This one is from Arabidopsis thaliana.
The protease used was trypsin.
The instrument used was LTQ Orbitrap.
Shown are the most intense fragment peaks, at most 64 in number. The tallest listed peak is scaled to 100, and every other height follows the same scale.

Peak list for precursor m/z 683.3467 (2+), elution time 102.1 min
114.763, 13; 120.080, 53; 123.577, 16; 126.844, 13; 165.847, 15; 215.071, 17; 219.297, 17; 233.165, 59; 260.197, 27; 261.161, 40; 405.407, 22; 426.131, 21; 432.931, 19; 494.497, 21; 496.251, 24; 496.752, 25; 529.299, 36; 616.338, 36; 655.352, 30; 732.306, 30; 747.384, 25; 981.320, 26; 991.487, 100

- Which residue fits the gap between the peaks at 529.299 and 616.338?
  It works out to 87.039, which fits serine (S) (residue mass 87.032).

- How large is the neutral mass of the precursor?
  1364.679 Da, from (m/z − 1.00728) × 2.

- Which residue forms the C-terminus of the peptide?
  K, lysine.

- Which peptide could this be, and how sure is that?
  #1 LFNPFMSPGDLK	high, 99%

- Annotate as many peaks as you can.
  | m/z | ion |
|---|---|
| 120.080 | imm(F) |
| 233.165 | a2 |
| 260.197 | y2 |
| 261.161 | b2 |
| 496.251 | y9^2 |
| 496.752 | y9^2+i |
| 529.299 | y5 |
| 616.338 | y6 |
| 747.384 | y7 |
| 991.487 | b9 |